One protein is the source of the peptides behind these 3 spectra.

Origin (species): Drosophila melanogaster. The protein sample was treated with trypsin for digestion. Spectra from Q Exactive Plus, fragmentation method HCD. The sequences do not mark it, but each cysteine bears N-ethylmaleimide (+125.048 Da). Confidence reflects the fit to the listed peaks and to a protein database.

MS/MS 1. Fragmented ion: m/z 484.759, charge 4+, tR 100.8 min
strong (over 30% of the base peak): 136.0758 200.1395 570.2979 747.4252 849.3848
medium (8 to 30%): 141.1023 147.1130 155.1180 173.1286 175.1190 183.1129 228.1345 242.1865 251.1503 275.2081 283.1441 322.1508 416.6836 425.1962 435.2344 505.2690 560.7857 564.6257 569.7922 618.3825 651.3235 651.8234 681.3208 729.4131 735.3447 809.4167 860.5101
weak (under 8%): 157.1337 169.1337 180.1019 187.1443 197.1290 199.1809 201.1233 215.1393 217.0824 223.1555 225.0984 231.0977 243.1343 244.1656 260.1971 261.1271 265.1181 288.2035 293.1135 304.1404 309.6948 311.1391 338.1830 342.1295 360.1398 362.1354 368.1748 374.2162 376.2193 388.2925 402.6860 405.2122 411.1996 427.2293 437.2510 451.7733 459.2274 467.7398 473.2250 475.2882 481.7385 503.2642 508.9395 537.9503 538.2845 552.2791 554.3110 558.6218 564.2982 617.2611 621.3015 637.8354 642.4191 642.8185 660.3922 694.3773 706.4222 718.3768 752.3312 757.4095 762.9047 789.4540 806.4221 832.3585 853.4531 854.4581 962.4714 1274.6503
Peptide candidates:
1) NIPSHIGENNIETELKK (prob. 99%)
Peak identities: 147.11 is y1, 200.14 is a2, 228.13 is b2, 275.21 is y2, 304.14 is internal PSH-H2O, 309.69 is y5^2, 322.15 is internal PSH, 342.13 is internal ETE-H2O, 360.14 is internal ETE, 374.22 is y6^2, 388.29 is y3, 435.23 is internal IPSH, 473.23 is b9-NH3^2, 481.74 is b9^2, 508.94 is y13^3, 537.95 is y14^3, 538.28 is y14^3+i, 570.30 is y15^3, 618.38 is y5, 621.30 is internal PSHIGE, 637.84 is y11^2, 694.38 is y12^2, 729.41 is y6-H2O, 747.43 is y6, 762.90 is y13^2, 806.42 is y14^2, 860.51 is y7, 962.47 is b9, 1274.65 is y11
Probably co-isolated: FYESIKEDVYR, 3+, precursor 483.57. Ions: 175.12 is y1, 311.14 is b2, 338.18 is y2, 437.25 is y3, 552.28 is y4, 681.32 is y5, 809.42 is y6

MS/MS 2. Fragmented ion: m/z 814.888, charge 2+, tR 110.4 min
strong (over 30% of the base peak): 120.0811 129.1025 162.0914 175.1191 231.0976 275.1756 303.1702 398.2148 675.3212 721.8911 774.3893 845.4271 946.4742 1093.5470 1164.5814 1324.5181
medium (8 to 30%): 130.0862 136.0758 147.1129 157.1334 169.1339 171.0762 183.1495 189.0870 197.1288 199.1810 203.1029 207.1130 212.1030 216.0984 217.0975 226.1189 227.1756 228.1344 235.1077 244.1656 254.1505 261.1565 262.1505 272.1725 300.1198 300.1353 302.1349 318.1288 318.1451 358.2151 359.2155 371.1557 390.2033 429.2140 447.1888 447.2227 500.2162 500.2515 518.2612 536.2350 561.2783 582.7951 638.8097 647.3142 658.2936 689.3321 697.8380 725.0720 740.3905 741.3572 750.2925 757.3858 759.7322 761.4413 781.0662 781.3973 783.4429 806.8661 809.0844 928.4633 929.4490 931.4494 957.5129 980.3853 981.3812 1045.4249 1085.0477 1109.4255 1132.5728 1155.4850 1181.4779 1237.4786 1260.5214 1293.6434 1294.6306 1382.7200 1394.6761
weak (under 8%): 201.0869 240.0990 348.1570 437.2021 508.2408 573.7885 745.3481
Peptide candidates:
1) FSTEAFTAVNYHNK (prob. 99%)
Peak identities: 120.08 is imm F, 129.10 is y1-H2O, 130.09 is y1-NH3, 136.08 is imm Y, 147.11 is y1, 171.08 is internal ST-H2O, 189.09 is internal ST, 201.09 is internal EA, 203.10 is internal TE-CO, 207.11 is a2, 217.10 is b2-H2O, 231.10 is internal TE, 235.11 is b2, 261.16 is y2, 300.12 is internal STE-H2O, 302.13 is internal TEA, 318.13 is internal STE, 318.15 is b3-H2O, 348.16 is internal EAF, 398.21 is y3, 447.19 is b4-H2O, 508.24 is a5, 536.24 is b5, 561.28 is y4, 573.79 is y10-H2O^2, 582.80 is y10^2, 647.31 is y11^2, 658.29 is y5-NH3, 675.32 is y5, 689.33 is y12-NH3^2, 697.84 is y12^2, 741.36 is y13^2, 774.39 is y6, 845.43 is y7, 928.46 is y8-H2O, 929.45 is y8-NH3, 946.47 is y8, 1093.55 is y9, 1164.58 is y10, 1394.68 is y12

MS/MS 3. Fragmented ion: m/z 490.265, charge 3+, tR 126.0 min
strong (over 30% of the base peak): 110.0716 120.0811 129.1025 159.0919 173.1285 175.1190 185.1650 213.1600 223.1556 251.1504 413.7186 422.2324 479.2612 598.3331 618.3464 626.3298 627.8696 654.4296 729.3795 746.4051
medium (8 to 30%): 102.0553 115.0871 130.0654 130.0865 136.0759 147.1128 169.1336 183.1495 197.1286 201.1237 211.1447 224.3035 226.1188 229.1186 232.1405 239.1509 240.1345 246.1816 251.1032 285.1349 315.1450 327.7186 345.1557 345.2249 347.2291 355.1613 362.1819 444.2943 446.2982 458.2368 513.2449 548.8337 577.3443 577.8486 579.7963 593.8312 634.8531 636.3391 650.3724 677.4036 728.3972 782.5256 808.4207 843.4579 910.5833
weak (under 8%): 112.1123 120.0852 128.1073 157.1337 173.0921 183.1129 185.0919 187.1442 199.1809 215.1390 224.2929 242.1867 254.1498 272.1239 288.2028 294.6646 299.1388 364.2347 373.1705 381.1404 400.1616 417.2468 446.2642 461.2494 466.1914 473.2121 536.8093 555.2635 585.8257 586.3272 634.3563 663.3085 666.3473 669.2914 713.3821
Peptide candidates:
1) HILDFPQGDVTVK (prob. 99%)
Peak identities: 110.07 is imm H, 120.08 is imm F, 129.10 is y1-H2O, 130.09 is y1-NH3, 147.11 is y1, 215.14 is y4-NH3^2, 223.16 is a2, 240.13 is b4^2, 246.18 is y2, 251.15 is b2, 272.12 is internal GDV, 347.23 is y3, 364.23 is b3, 373.17 is internal GDVT, 413.72 is y8-NH3^2, 422.23 is y8^2, 446.30 is y4, 461.25 is b4-H2O, 479.26 is b4, 598.33 is a5, 618.35 is y6, 626.33 is b5, 728.40 is y7-H2O, 729.38 is y7-NH3, 746.41 is y7, 843.46 is y8

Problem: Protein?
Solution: LD20667p (Zir, Q9VPI9).